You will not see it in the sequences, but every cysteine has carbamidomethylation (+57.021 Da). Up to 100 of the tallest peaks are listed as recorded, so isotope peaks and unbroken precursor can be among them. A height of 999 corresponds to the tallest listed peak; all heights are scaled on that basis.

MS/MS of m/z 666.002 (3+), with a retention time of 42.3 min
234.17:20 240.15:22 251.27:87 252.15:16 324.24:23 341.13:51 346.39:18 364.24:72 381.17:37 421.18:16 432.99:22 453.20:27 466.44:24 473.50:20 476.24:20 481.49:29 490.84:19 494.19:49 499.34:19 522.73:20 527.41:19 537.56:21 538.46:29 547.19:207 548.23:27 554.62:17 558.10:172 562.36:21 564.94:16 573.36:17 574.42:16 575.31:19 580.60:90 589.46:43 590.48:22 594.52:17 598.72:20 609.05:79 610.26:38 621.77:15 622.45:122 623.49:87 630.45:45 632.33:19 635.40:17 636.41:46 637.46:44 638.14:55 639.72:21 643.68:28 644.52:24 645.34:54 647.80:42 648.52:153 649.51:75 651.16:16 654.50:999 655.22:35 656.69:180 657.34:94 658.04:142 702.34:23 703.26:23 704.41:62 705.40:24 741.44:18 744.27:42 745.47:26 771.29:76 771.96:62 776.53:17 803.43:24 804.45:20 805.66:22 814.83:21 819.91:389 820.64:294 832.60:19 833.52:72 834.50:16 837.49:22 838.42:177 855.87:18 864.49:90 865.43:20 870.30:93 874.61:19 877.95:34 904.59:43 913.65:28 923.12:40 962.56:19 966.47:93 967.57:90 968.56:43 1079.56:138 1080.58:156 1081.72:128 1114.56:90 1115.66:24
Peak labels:
833.52  y8
904.59  y9
1114.56  y11
558.10  y11++
819.91  y16++
870.30  y17++
251.27  y2-NH3
645.34  y6-NH3
341.13  b3-NH3
704.41  b7-H2O
864.49  b8-H2O
547.19  y16+++ or b10++
834.50  y8 13C
1115.66  y11 13C
Possible sequences:
#1 QQTPPGLCPLAGNSVHADK(+6) | near certain
Modified residues: a heavy SILAC label on K19
Elemental formula: C78[13C]6H136N26O28S
Calculated monoisotopic mass: 1994.9939 Da
Cleavages seen: 5 of 18
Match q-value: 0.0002
From protein: Oligoribonuclease, mitochondrial (Rexo2, Q9D8S4)
Protein positions: 130-148
Protein's organism: Mus musculus
Precursor neutral mass: 1994.984 Da
Order not fixed by the main ion series: P4-C8, P9-L10, G12-K19

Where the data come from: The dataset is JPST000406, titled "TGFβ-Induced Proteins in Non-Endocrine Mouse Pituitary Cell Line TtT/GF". Material from Mus musculus was analysed. Conditions of this sample: strain: TtT/GF; material: cultured cells; silac mix: vehicle (light) and TGFβ (heavy); fraction: fraction 15. Digestion enzyme: trypsin. Instrument: LTQ Orbitrap. Fragment m/z values are accurate only to about 0.5.